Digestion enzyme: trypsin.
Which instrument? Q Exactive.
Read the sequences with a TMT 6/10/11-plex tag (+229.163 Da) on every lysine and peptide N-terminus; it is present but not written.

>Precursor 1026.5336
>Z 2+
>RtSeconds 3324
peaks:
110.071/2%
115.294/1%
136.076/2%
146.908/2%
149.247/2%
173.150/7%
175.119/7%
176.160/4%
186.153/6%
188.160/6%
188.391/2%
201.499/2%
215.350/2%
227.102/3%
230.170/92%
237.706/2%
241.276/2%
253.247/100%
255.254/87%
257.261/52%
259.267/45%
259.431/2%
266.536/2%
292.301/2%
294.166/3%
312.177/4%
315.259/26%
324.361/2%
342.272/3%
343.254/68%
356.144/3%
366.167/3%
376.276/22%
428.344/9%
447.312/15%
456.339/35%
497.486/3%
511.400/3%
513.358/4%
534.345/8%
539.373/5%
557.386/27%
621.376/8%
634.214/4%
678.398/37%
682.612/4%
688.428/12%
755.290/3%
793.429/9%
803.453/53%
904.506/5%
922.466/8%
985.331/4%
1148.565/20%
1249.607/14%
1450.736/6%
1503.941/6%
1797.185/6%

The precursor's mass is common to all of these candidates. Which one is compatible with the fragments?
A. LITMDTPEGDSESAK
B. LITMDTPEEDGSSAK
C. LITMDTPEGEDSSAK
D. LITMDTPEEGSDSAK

B, which is LITMDTPEEDGSSAK. Matches (b and y ions) = 12 for A, 15 for B, 13 for C and 13 for D.

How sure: very high
Peaks accounted for:
* 230.170 = whole tag
* 343.254 = b1
* 803.453 = b5
* 678.398 = y5
* 456.339 = b2
* 557.386 = b3
* 315.259 = a1
* 376.276 = y1
* 1148.565 = y9
* 447.312 = y2
* 1249.607 = y10
* 688.428 = b4
* 428.344 = a2
* 793.429 = y6
* 534.345 = y3
* 621.376 = y4
* 922.466 = y7
* 539.373 = b3-H2O
* 904.506 = b6
* 356.144 = internal PEE
* 227.102 = internal PE